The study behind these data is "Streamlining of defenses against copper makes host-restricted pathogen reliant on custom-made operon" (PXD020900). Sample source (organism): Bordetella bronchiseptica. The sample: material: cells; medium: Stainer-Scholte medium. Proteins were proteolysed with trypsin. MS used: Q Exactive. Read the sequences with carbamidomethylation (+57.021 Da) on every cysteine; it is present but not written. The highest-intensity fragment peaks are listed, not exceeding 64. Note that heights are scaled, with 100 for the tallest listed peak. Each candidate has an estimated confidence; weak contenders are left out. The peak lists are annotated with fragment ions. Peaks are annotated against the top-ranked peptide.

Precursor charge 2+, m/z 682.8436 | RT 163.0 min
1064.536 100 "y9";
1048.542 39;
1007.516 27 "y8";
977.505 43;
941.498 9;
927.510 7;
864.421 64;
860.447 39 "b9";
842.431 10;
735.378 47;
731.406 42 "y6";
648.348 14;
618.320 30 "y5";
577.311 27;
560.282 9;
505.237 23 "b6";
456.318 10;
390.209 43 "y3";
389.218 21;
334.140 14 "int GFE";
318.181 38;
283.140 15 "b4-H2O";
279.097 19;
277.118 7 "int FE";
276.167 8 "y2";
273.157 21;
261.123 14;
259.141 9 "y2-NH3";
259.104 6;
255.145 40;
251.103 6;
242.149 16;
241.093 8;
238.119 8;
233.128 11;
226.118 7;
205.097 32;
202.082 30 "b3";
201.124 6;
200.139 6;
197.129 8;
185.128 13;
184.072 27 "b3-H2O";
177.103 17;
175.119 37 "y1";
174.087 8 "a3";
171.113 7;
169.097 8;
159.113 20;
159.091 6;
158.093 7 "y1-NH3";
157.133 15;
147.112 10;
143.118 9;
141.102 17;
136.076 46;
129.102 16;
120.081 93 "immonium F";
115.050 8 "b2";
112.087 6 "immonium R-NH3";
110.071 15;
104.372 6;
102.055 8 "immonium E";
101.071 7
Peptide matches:
1. GGSVGFELLDNTR	99%
Modifications: none
Formula: C58H93N17O21
Precursor error: -0.4 ppm
Explained intensity: 43%
Protein match: Flagellar M-ring protein (fliF, A0ABR4RGE0)
Species: Bordetella bronchiseptica
Stretches of unproven order: none
Likely co-fragmented peptide: FGIAIESAPAAYR (2+), giving b2 205.10, b3 318.18, b4 389.22, y5 577.31, y6 648.35, y7 735.38, y8 864.42, y9 977.51, y10 1048.54